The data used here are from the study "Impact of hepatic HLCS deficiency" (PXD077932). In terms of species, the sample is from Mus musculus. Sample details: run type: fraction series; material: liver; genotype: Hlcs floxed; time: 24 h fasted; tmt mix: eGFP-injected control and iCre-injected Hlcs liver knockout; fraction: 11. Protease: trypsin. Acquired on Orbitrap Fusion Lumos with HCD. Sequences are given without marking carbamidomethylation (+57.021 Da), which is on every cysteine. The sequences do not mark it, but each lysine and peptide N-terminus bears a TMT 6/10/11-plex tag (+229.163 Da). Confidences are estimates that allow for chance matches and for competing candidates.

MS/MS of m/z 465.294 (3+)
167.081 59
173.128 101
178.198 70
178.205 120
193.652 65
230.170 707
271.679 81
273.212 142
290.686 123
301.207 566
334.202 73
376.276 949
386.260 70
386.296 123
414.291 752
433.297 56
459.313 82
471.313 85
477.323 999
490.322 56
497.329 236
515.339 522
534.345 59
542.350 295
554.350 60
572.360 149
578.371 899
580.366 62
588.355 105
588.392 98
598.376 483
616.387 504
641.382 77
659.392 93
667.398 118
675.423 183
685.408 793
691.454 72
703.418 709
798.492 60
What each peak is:
230.170  intact tag
273.212  a1
301.207  b1
376.276  y1
386.296  a2
414.291  b2
459.313  y2-H2O
477.323  y2
497.329  b3-H2O
515.339  b3
578.371  y3
588.392  a4
598.376  b4-H2O
616.387  b4
675.423  a5
685.408  b5-H2O
691.454  y4
703.418  b5
798.492  b6-H2O
Possible identities:
1) AITTSLTTK	99%
Mods: only the fixed ones; Chemical formula: C56[13C]8H114N12[15N]2O19; Monoisotopic mass: 1392.8594 Da; Intensity explained: 82%; Protein match: UDP-glucose:glycoprotein glucosyltransferase 1 (Uggt1, Q6P5E4); Position in protein: 46-54; Species: Mus musculus; Neutral mass: 1392.860 Da; Stretches of unproven order: none